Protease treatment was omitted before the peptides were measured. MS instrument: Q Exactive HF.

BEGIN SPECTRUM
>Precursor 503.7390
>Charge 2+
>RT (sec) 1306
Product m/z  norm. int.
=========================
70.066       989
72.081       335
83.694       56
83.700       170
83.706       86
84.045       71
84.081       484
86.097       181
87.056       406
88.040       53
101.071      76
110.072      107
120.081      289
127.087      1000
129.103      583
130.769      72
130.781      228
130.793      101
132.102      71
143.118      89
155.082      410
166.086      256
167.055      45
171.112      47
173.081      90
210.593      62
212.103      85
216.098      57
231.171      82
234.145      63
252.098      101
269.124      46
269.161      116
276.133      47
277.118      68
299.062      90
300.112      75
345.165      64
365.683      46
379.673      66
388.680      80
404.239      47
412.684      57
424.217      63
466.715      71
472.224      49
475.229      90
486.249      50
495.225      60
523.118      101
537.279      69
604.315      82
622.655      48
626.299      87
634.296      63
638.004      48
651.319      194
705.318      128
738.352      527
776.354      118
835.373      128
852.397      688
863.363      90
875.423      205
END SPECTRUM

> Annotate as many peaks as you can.
70.066 [immonium P], 84.045 [immonium Q-NH3], 87.056 [immonium N], 101.071 [immonium Q], 120.081 [immonium F], 127.087 [a2+], 155.082 [b2+], 166.086 [y1+], 212.103 [int(PN)], 216.098 [int(SQ)], 252.098 [b3-NH3+], 269.124 [b3+], 276.133 [y2-H2O+], 277.118 [y2-NH3+], 412.684 [b8-NH3++], 466.715 [y8-NH3++], 472.224 [int(NSNR)], 475.229 [y8++], 495.225 [precursor-NH3++], 537.279 [y4+], 626.299 [b6+], 634.296 [y5-NH3+], 651.319 [y5+], 738.352 [y6+], 835.373 [y7-NH3+], 852.397 [y7+]

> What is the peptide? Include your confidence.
{"GPNSNRSQF": "very high"}

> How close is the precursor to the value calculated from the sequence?
+0.6 ppm, based on a calculated m/z of 503.7387.